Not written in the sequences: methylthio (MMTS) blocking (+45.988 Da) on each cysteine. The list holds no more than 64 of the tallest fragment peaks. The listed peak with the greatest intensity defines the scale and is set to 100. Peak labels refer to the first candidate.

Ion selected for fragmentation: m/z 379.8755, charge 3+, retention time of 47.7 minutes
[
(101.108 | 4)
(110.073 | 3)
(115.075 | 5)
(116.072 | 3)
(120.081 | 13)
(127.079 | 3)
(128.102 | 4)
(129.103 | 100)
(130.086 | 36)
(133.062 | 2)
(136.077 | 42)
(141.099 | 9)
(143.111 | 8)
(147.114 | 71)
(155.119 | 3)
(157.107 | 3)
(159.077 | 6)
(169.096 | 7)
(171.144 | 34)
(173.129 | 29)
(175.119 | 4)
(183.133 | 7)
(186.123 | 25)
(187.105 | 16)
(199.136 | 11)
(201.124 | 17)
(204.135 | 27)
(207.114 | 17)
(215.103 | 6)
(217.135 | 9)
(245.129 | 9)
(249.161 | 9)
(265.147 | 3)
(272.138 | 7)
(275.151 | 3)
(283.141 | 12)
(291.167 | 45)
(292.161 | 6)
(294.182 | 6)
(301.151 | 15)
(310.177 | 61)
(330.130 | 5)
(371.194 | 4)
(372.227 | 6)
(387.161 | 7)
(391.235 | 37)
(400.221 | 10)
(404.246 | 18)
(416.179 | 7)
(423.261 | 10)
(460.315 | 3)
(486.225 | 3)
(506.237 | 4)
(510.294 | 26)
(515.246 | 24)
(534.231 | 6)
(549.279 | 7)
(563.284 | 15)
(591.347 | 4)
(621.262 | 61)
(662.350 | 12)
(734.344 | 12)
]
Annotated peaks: 101.108 K immonium, 129.103 y1-18, 130.086 y1-17, 136.077 Y immonium, 147.114 y1, 169.096 b2-17, 186.123 b2, 283.141 b3-18, 301.151 b3, 310.177 y2, 330.130 internal DVD, 372.227 a4, 400.221 b4, 423.261 y3, 510.294 y4, 515.246 b5
Possible identities:
1. GKDVDLSIYK (99%)
Modified residues: none
Precursor error: -2.7 ppm
Matched intensity: 46%
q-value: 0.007
Protein's organism: Solanum tuberosum

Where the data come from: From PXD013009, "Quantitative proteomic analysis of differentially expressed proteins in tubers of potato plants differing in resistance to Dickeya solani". Biological source: Solanum tuberosum. Digestion was done with trypsin. Data were collected on Q Exactive.